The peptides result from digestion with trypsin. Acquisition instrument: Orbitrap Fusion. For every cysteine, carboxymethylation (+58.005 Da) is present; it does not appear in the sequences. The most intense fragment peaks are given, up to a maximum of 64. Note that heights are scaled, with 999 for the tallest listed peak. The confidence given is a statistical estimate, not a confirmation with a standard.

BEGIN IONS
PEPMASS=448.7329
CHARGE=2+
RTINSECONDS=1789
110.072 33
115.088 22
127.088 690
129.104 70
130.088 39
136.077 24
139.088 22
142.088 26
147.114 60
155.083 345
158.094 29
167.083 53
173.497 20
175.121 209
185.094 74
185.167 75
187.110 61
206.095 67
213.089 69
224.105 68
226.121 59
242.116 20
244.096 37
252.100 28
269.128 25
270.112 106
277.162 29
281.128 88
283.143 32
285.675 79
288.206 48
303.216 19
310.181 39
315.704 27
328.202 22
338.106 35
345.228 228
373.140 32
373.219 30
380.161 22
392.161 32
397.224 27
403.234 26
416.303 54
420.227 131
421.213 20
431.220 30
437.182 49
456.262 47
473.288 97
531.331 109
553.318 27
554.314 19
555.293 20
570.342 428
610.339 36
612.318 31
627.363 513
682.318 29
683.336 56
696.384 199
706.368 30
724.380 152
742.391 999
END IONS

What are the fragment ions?
y7 742.391
a2 127.088
y6 627.363
y5 570.342
b2 155.083
y3 345.228
y1 175.121
y7-H2O 724.380
y8 2+ 420.227
b3 270.112
y4 473.288
y5 2+ 285.675
int PS[Formyl]-CO 185.094
int PS[Formyl] 213.089
int PQ 226.121
y2 288.206
y4-NH3 456.262
y6-NH3 610.339
int GPQ 283.143
y1-NH3 158.094
y5-NH3 2+ 277.162
b3-H2O 252.100
y5-NH3 553.318
y3-NH3 328.202
a3 242.116

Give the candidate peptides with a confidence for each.
GPS[Formyl]GPQGIR
Probability: 90%

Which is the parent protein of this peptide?
Collagen type I alpha 2 chain (COL1A2, A0A8W4FM91), residues 999 to 1007.

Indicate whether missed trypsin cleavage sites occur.
None present.